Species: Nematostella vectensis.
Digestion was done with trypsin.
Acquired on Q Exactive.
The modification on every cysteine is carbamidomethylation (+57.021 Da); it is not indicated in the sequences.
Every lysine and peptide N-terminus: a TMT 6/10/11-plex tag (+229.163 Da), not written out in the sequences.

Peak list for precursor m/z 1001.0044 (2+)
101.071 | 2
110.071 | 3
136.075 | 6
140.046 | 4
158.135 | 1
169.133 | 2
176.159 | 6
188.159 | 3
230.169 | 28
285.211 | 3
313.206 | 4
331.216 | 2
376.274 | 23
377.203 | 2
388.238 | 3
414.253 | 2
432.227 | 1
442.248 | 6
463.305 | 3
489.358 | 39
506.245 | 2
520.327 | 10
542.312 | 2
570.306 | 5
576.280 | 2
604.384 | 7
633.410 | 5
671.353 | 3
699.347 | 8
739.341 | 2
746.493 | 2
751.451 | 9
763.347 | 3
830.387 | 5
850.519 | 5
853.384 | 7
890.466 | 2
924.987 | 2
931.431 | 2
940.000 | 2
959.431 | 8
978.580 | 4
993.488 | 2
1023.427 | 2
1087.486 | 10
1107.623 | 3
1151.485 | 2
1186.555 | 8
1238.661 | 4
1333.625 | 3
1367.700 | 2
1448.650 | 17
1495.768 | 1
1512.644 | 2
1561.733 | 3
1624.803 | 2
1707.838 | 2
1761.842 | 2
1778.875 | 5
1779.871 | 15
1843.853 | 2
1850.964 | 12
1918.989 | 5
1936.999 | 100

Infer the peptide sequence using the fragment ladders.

Precursor m/z 1001.0044 at 2+ works out to 1999.994 Da neutral mass.

y ladder, starting at 19.018 for water plus a proton, read from the C-terminus:
y1 376.274: +357.256 = K(+229.16)
y2 489.358: +113.084 = L/I
y3 604.384: +115.026 = D
y4 751.451: +147.067 = F
y5 850.519: +99.068 = V
y6 978.580: +128.061 = Q
y7 1107.623: +129.043 = E
y8 1238.661: +131.038 = M
y9 1367.700: +129.039 = E
y10 1495.768: +128.068 = Q
y11 1624.803: +129.035 = E
Delta (MH+ - last y): 376.20 = M(+15.99) with the terminal +229.16

b fragments, read from the N-terminus, starting with one proton (1.007):
b1 377.203: +376.196 = M(+15.99) with the terminal +229.16
b2 506.245: +129.042 = E
b4 763.347: +257.102 = a gap that could be A + W, or C(+57.02) + P, or E + Q
b6 1023.427: +260.080 = a gap that could be E + M
b7 1151.485: +128.058 = Q
b ion 1512.644: +361.159 = a gap (residues unknown)
From the last b ion up to MH+ less water: 470.35 = a gap that could be K(+229.16) + L/I

The match is the peptide M(+15.99)EQEMEQVFDIK. Its calculated mass is 2000.000 Da. The mass differences alone cannot distinguish L from I.

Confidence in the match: 99%
Assigned peaks: 101.071: imm(Q) | 230.169: whole tag | 376.274: y(1) | 377.203: b(1) | 442.248: b(2)-CH4SO | 489.358: y(2) | 506.245: b(2) | 570.306: b(3)-CH4SO | 604.384: y(3) | 699.347: b(4)-CH4SO | 751.451: y(4) | 763.347: b(4) | 830.387: b(5)-CH4SO | 850.519: y(5) | 959.431: b(6)-CH4SO | 978.580: y(6) | 1023.427: b(6) | 1087.486: b(7)-CH4SO | 1107.623: y(7) | 1151.485: b(7) | 1186.555: b(8)-CH4SO | 1238.661: y(8) | 1333.625: b(9)-CH4SO | 1367.700: y(9) | 1448.650: b(10)-CH4SO | 1495.768: y(10) | 1512.644: b(10) | 1561.733: b(11)-CH4SO | 1624.803: y(11)